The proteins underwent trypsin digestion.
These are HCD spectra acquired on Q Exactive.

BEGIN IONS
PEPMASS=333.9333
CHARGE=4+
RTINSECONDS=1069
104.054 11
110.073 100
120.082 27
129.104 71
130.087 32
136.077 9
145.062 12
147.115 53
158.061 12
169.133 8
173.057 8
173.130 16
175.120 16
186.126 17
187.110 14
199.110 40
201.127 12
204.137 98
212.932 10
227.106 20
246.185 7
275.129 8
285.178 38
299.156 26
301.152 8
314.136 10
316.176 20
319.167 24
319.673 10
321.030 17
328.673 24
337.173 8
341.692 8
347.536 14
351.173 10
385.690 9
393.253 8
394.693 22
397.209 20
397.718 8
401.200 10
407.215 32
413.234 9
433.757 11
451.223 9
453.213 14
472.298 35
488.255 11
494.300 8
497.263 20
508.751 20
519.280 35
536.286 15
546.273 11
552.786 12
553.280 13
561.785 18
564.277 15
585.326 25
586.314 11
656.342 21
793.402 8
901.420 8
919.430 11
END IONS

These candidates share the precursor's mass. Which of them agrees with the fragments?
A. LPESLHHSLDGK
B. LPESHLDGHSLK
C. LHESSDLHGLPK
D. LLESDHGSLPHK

Result: A, LPESLHHSLDGK. The counts of b and y ions that match are 13 for A, 7 for B, 3 for C and 3 for D.

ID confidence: 99%
Labelled peaks: 147.115 y(1), 204.137 y(2), 319.167 y(3), 519.280 y(5), 656.342 y(6), 328.673 y(6)^2, 793.402 y(7), 397.209 y(7)^2, 497.263 y(9)^2, 561.785 y(10)^2, 407.215 y(11)^3, 451.223 b(8)^2, 301.152 b(8)^3, 129.104 y(1)-18, 130.087 y(1)-17, 186.126 y(2)-18, 187.110 y(2)-17, 319.673 y(6)-18^2, 488.255 y(9)-18^2, 552.786 y(10)-18^2, 553.280 y(10)-17^2, 145.062 DG-28 internal, 173.057 DG internal, 173.130 SL-28 internal, 199.110 PE-28 internal, 201.127 SL internal, 227.106 PE internal, 275.129 HH internal, 314.136 PES internal, 453.213 HSLD internal, 110.073 immonium H